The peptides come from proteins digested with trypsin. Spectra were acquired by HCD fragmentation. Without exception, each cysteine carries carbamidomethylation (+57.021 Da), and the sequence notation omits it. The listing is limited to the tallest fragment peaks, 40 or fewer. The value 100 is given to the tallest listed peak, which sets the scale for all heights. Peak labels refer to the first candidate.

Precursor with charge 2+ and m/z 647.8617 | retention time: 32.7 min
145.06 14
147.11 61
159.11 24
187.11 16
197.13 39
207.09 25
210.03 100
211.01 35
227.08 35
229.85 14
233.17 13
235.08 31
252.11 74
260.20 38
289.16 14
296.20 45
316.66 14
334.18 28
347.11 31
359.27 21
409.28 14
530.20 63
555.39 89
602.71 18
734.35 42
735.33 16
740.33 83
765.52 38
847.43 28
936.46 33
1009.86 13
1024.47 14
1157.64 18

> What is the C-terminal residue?
K, lysine.

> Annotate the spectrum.
y1 +K = 147.11, y2 +L = 260.20, y3 +V = 359.27, y5 +PV = 555.39, y7 +PI = 765.52, y10 +NYD = 1157.64, b2 +HN = 252.11, b4 +YD = 530.20, b6 +PI = 740.33, b8 +PV = 936.46, b2-NH3 = 235.08, int PV = 197.13, int PVV = 296.20, int IPVV = 409.28

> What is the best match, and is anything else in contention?
HNYDPIPVVLK
Estimated confidence: 99%

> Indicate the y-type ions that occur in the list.
y1, y2, y3, y5, y7 and y10.

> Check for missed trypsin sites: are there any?
The peptide contains none.

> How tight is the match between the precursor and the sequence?
The calculated value is m/z 647.8613, and the resulting error is +0.6 ppm.

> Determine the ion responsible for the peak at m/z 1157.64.
m/z 1157.64: y10, the last 10 residues (NYDPIPVVLK), charge 1+.